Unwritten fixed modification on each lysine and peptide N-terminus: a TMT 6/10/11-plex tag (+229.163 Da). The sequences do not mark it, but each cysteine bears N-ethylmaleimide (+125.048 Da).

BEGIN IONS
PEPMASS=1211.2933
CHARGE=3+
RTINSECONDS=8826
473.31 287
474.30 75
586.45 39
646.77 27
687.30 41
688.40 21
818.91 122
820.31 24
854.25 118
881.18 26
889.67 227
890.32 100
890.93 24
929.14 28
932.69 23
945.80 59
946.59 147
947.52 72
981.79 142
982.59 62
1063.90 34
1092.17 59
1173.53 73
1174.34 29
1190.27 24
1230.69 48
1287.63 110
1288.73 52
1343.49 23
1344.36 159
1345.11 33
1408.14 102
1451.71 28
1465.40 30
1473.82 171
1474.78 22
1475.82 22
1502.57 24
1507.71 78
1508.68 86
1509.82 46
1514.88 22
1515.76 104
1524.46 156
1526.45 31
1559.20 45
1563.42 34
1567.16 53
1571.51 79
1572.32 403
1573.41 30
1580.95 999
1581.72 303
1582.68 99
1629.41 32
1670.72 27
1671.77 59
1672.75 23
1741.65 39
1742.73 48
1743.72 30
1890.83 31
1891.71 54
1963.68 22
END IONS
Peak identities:
  473.31 y2 +PK
  586.45 y3 +L
  687.30 y4 +T
  946.59 y6 +QM
  1287.63 y9 +NNI
  1507.71 y11 +GY
  1670.72 y12 +Y
  1559.20 y25++
  646.77 b9++
  854.25 b13++
  889.67 b14++ +A
  1890.83 b15 +I
  981.79 b16++ +A
  1408.14 b23++
  474.30 y2 M+1
  688.40 y4 M+1
  947.52 y6 M+1
  1288.73 y9 M+1
  1508.68 y11 M+1
Hits:
- ADVIHACDIVEDAAIAYGYNNIQMTLPK (0.99)
Calculated mass: 3630.8468 Da; Precursor error: +3.1 ppm; Protein: Phenylalanine--tRNA ligase beta subunit (Farsb, Q9WUA2); Measured neutral mass: 3630.858 Da; Order taken from the database: A1-V3, I4-I9, V10-A13, G18-Y19, N20-I22, P27-K28

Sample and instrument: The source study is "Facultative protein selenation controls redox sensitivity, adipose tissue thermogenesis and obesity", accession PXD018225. Sample: Mus musculus. The study developed a mass spectrometric method to detect selenium incorporated into proteins in place of sulfur, focusing on thermogenic adipose tissue in mice. It examined facultative selenocysteine incorporation at cysteine sites such as UCP1 C253 and the effect of dietary selenium supplementation. Enzyme used for proteolysis: trypsin. Peptides were fragmented with CID and the spectra were recorded on LTQ Orbitrap Velos. Fragments were measured at unit resolution, so match them within 0.5 m/z.